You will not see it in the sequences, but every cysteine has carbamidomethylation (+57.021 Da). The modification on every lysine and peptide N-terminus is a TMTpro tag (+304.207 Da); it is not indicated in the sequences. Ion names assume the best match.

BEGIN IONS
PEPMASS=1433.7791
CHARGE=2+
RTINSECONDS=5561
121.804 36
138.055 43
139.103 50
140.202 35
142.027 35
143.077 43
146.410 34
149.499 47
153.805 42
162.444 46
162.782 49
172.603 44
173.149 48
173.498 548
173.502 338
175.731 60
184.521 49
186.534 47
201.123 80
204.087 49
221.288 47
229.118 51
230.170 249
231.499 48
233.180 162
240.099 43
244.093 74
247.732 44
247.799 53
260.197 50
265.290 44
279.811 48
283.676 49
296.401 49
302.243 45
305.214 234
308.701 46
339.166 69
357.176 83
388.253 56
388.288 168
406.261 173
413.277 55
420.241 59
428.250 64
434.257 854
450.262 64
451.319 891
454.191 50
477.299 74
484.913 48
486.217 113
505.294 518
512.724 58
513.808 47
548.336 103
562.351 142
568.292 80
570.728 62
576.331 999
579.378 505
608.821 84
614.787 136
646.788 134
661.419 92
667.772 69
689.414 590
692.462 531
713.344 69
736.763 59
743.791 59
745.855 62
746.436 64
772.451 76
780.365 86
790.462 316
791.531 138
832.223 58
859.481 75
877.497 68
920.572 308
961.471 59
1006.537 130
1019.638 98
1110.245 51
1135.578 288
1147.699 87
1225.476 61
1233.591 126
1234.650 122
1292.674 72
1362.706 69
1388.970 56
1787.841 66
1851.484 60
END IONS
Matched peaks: y1 = 451.319; y2 = 579.378; y3 = 692.462; y4 = 791.531; y5 = 920.572; y6 = 1019.638; y7 = 1147.699; b1 = 434.257; b2 = 505.294; b3 = 576.331; b4 = 689.414; b5 = 790.462; b6 = 877.497; b7 = 1006.537; b8 = 1135.578; b9 = 1234.650; b11 = 1362.706; y2-NH3 = 562.351; b5-H2O = 772.451; b6-H2O = 859.481; a1 = 406.261; a2 = 477.299; a3 = 548.336; a4 = 661.419; internal EV-CO = 201.123; internal EV = 229.118; internal GAD = 244.093; internal EQV-H2O = 339.166; internal EQV = 357.176; internal DLEQ = 486.217; whole tag = 305.214
Putative IDs:
  EAALTSEEVGADLEQVEVLQK: 0.99
Error: -1.1 ppm
Intensity explained: 62%
Bonds covered: 17 of 20
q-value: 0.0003
Observed mass: 2865.544 Da
Residues the ladder does not order: G10-A11, D12-E14

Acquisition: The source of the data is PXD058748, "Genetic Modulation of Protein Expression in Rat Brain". Source species: Rattus norvegicus. The proteins underwent trypsin digestion. MS/MS on Orbitrap Fusion, fragmentation by HCD.